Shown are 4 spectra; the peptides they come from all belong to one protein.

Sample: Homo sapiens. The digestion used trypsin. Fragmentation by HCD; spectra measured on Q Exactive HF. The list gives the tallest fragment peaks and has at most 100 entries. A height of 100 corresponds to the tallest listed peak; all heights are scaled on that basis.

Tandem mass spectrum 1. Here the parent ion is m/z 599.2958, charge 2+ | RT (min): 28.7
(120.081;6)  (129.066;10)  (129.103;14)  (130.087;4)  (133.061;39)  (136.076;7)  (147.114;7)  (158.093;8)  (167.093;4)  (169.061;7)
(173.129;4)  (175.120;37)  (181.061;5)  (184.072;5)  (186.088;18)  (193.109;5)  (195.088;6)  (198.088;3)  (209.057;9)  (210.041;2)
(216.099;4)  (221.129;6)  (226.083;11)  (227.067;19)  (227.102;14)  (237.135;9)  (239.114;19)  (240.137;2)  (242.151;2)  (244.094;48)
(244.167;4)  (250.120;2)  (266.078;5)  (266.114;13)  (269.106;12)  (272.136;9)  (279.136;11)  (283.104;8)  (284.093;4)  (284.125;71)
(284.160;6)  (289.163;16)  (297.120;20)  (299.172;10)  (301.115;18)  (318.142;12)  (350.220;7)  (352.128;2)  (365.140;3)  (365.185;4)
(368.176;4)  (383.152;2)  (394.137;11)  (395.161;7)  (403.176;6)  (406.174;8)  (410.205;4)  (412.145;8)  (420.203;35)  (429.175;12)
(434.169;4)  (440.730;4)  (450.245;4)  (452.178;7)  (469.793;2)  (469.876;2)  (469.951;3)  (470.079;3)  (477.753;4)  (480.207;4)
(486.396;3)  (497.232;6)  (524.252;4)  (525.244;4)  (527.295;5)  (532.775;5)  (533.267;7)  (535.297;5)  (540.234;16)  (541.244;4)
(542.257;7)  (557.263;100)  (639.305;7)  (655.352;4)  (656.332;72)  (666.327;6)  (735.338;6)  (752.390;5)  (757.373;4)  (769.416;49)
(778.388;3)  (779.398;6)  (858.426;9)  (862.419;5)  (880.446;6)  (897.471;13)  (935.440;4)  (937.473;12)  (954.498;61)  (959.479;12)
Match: DQGQLVHMNR
Estimated confidence: 99%
Runners-up: none in contention
Peak identities: 557.263 [y4] | 656.332 [y5] | 954.498 [y8] | 769.416 [y6] | 244.094 [b2] | 175.120 [y1] | 420.203 [y3] | 227.067 [b2-NH3] | 186.088 [internal-QG] | 301.115 [b3] | 540.234 [y4-NH3] | 289.163 [y2] | 897.471 [y7] | 269.106 [internal-HM] | 937.473 [y8-NH3] | 429.175 [b4] | 226.083 [b2-H2O] | 299.172 [internal-GQL] | 272.136 [y2-NH3] | 237.135 [internal-VH] | 283.104 [b3-H2O] | 412.145 [b4-NH3] | 158.093 [y1-NH3] | 542.257 [b5] | 639.305 [y5-NH3] | 533.267 [y9-NH3^2] | 350.220 [internal-LVH] | 880.446 [y7-NH3] | 403.176 [y3-NH3] | 752.390 [y6-NH3] | 368.176 [internal-VHM] | 440.730 [y7-NH3^2] | 477.753 [y8^2] | 524.252 [b5-H2O] | 216.099 [a2] | 778.388 [b7] | 242.151 [internal-QL] | 383.152 [internal-HMN]

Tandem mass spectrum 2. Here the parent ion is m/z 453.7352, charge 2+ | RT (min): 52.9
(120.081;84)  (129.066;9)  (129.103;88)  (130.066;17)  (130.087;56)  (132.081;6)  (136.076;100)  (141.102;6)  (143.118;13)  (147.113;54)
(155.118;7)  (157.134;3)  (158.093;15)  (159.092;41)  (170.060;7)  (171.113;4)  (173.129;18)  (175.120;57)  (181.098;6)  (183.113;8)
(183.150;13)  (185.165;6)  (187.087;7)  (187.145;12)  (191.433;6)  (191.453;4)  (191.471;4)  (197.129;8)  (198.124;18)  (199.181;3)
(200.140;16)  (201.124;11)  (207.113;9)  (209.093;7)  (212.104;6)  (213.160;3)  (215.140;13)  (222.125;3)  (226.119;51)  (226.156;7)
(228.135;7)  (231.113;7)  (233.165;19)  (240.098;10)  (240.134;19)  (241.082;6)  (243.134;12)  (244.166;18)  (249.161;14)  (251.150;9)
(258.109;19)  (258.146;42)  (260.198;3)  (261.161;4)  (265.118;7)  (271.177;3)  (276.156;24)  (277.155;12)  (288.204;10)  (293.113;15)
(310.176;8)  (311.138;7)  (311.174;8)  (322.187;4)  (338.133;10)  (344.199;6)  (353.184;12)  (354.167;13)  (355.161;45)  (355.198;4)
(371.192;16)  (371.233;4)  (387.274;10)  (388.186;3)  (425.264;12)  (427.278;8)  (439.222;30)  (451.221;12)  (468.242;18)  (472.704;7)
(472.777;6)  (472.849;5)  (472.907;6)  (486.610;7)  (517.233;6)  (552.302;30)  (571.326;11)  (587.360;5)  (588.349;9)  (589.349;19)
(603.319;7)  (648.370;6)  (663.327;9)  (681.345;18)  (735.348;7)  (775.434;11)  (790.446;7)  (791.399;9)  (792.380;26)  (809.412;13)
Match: PQELYEK
Estimated confidence: 99%
Runners-up: none in contention
Peak identities: 136.076 [Imm-Y] | 129.103 [y1-H2O] | 130.087 [y1-NH3] | 147.113 [y1] | 226.119 [b2] | 355.161 [b3] | 258.146 [y2-H2O] | 552.302 [y4] | 439.222 [y3] | 792.380 [y6-NH3] | 276.156 [y2] | 198.124 [a2] | 681.345 [y5] | 468.242 [b4] | 371.192 [internal-QEL] | 809.412 [y6] | 451.221 [b4-NH3] | 353.184 [internal-QEL-H2O] | 338.133 [b3-NH3] | 791.399 [y6-H2O] | 663.327 [y5-H2O] | 209.093 [b2-NH3]

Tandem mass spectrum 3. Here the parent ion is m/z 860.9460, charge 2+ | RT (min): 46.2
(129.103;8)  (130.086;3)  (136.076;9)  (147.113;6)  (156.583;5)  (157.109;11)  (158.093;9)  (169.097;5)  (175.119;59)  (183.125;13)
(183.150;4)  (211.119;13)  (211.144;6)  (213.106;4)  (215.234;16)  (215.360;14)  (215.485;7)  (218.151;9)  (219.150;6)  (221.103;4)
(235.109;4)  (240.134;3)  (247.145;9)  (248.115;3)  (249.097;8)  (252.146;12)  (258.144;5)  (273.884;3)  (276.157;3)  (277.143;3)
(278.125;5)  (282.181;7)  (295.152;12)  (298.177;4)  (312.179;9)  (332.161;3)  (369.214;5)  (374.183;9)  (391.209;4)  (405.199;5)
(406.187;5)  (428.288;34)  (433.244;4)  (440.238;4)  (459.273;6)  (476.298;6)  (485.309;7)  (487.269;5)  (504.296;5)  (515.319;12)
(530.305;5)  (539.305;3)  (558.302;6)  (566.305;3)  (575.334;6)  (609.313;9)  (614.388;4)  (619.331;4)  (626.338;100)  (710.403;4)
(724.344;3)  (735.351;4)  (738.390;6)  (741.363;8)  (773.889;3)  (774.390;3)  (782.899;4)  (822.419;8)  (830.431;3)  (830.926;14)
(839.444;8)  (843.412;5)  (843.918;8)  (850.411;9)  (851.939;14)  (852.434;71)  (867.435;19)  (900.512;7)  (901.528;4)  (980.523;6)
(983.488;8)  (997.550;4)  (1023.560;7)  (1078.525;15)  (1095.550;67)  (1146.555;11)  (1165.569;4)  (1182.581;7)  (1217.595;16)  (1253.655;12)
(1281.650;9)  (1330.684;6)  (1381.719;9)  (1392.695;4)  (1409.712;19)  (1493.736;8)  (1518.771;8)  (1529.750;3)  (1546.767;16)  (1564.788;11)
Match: RAYIAYELN[Deamidated]SVQHR
Estimated confidence: 99%
Runners-up: none in contention
Peak identities: 626.338 [y5] | 852.434 [prec-NH3^2] | 1095.550 [b9] | 175.119 [y1] | 1409.712 [b12] | 867.435 [b7] | 1217.595 [y10] | 1546.767 [b13] | 1078.525 [b9-NH3] | 851.939 [prec-H2O^2] | 211.119 [b2-NH3] | 1253.655 [a11] | 295.152 [y2-NH3] | 1564.788 [y13] | 1146.555 [y9] | 157.109 [y1-H2O] | 312.179 [y2] | 1281.650 [b11] | 609.313 [y5-NH3] | 850.411 [b7-NH3] | 374.183 [b3-NH3] | 158.093 [y1-NH3] | 1381.719 [a12] | 136.076 [Imm-Y] | 1518.771 [a13] | 1493.736 [y12] | 839.444 [a7] | 983.488 [y8] | 741.363 [y6] | 1182.581 [b10] | 1330.684 [y11] | 738.390 [b6] | 575.334 [b5] | 558.302 [b5-NH3] | 476.298 [a4] | 980.523 [b8] | 504.296 [b4] | 487.269 [b4-NH3] | 1392.695 [b12-NH3] | 782.899 [y13^2] | 710.403 [a6] | 235.109 [internal-AY] | 391.209 [b3] | 440.238 [y3] | 1165.569 [b10-NH3] | 539.305 [y4] | 724.344 [y6-NH3] | 1529.750 [b13-NH3] | 774.390 [y13-NH3^2] | 773.889 [b13^2]

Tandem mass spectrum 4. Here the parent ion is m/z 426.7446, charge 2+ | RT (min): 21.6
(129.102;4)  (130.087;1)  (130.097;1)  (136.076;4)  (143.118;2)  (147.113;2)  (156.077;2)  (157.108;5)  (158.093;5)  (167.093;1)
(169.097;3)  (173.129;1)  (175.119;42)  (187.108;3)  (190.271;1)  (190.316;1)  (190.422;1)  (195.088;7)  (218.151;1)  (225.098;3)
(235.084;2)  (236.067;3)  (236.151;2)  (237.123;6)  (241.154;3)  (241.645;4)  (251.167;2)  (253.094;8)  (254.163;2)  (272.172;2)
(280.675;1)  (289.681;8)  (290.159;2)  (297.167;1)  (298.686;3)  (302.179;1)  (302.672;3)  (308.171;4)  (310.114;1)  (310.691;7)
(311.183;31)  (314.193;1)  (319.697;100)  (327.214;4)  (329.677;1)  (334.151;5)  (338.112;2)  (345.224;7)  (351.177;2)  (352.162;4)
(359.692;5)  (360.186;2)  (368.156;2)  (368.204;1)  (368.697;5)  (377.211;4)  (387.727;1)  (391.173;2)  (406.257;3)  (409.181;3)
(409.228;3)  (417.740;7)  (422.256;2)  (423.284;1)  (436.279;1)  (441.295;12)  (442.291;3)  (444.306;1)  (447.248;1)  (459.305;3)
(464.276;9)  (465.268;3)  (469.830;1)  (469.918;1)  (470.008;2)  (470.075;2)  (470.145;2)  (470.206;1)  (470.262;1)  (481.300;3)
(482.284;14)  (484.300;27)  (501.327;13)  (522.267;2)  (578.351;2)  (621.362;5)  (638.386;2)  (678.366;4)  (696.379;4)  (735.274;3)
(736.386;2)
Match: VDHGIRR
Estimated confidence: 99%
Runners-up: none in contention
Peak identities: 319.697 [y5^2] | 175.119 [y1] | 311.183 [y5-NH3^2] | 484.300 [y4-NH3] | 501.327 [y4] | 464.276 [internal-HGIR] | 253.094 [internal-DH] | 195.088 [internal-HG] | 417.740 [prec-H2O^2] | 621.362 [y5-NH3] | 368.697 [y6-NH3^2] | 157.108 [y1-H2O] | 334.151 [b3-H2O] | 158.093 [y1-NH3] | 377.211 [y6^2] | 678.366 [b6] | 352.162 [b3] | 308.171 [internal-HGI] | 327.214 [internal-GIR] | 225.098 [internal-DH-CO] | 409.181 [b4] | 187.108 [a2] | 638.386 [y5] | 251.167 [y4^2] | 522.267 [b5] | 736.386 [y6-NH3] | 391.173 [b4-H2O] | 310.114 [internal-DHG] | 314.193 [y2-NH3] | 167.093 [internal-HG-CO] | 368.204 [y6-H2O^2] | 444.306 [y3]

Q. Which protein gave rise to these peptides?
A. Acetyl-CoA carboxylase 1 (ACACA, Q13085).